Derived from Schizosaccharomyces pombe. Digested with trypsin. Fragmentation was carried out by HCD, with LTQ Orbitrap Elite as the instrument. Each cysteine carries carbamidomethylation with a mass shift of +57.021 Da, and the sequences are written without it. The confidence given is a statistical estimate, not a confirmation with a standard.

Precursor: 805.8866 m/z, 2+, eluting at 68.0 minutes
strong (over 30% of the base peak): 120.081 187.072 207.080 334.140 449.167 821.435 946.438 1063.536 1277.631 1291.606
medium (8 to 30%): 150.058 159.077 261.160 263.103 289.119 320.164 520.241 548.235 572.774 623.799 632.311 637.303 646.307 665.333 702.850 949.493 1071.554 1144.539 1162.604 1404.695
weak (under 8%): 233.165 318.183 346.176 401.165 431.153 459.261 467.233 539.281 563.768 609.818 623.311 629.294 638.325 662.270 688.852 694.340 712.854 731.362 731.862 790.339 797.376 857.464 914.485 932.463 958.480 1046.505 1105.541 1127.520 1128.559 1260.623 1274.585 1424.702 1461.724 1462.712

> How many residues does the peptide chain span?
The peptide is 14 residues long.

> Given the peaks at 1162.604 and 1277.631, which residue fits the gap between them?
The two peaks differ by 115.027; this matches aspartate (D), residue mass 115.027.

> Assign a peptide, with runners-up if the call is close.
DAFDVNQRPTFLGM
Conf.: almost certain, 99%

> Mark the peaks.
150.058 is y1+ | 207.080 is y2+ | 320.164 is y3+ | 467.233 is y4+ | 665.333 is y6+ | 821.435 is y7+ | 949.493 is y8+ | 1063.536 is y9+ | 1162.604 is y10+ | 1277.631 is y11+ | 1424.702 is y12+ | 712.854 is y12++ | 187.072 is b2+ | 334.140 is b3+ | 449.167 is b4+ | 548.235 is b5+ | 790.339 is b7+ | 946.438 is b8+ | 1144.539 is b10+ | 572.774 is b10++ | 1291.606 is b11+ | 646.307 is b11++ | 1404.695 is b12+ | 702.850 is b12++ | 1461.724 is b13+ | 731.362 is b13++ | 932.463 is y8-NH3+ | 1046.505 is y9-NH3+ | 431.153 is b4-H2O+ | 1127.520 is b10-NH3+ | 563.768 is b10-H2O++ | 1274.585 is b11-NH3+ | 637.303 is b11-H2O++ | 694.340 is b12-NH3++ | 159.077 is a2+ | 520.241 is a5+ | 797.376 is prec-NH3++ | 233.165 is int FL-CO | 261.160 is int FL | 263.103 is int FD | 318.183 is int FLG | 346.176 is int PTF | 459.261 is int PTFL | 120.081 is Imm-F | 731.862 is b13++ 13C

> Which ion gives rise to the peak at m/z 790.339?
m/z 790.339 is b7+: the first 7 residues (DAFDVNQ), charge 1+.

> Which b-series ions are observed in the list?
b2, b3, b4, b5, b7, b8, b10, b11, b12 and b13.

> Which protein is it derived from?
Pre-mRNA-splicing factor cwf28 (cwf28, O43031), residues 214 to 227.

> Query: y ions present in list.
y1, y2, y3, y4, y6, y7, y8, y9, y10, y11 and y12.